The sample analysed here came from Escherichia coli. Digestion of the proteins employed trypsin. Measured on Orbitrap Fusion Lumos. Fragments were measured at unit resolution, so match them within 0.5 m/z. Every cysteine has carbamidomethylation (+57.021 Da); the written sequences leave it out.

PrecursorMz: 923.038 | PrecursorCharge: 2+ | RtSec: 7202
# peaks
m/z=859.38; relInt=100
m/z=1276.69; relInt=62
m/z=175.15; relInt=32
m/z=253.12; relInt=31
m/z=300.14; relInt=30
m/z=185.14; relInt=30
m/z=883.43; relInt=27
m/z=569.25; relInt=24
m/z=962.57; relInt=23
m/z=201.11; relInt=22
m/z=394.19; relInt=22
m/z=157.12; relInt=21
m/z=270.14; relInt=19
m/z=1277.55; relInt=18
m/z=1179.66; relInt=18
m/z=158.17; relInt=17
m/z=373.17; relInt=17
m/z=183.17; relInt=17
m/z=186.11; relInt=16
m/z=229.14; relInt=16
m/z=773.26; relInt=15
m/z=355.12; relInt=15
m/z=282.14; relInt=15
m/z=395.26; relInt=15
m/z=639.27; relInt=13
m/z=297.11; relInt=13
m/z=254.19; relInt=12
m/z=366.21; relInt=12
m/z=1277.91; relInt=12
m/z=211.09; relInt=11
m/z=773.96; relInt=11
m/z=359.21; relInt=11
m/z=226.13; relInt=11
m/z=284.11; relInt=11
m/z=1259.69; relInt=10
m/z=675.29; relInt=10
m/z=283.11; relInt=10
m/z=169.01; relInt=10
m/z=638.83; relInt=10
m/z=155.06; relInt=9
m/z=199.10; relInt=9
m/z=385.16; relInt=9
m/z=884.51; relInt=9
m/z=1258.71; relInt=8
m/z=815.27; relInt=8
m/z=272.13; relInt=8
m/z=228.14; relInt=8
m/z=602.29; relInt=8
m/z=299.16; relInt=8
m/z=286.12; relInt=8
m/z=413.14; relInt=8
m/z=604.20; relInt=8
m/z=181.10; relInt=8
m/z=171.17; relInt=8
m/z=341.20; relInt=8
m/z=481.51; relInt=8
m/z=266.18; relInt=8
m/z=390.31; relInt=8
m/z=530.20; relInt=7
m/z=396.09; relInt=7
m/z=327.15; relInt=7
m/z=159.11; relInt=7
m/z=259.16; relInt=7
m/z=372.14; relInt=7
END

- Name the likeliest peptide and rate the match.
  ALDIRPPAQPLALVSGAR, probability 99%

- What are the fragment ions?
  a2 or y1-H2O 157.12; y1 175.15; b2 185.14; y2-H2O 228.14; y2-NH3 229.14; a3 272.13; b3-H2O 282.14; y3-NH3 286.12; b3 300.14; y4-H2O 372.14; y4-NH3 373.17; a4 385.16; y4 390.31; b4 413.14; b10^2 530.20; b5 569.25; y6 602.29; y13^2 638.83; y9 883.43; y9+i 884.51; b9 962.57; y12 1179.66; y13-H2O 1258.71; y13-NH3 1259.69; y13 1276.69; y13+i 1277.55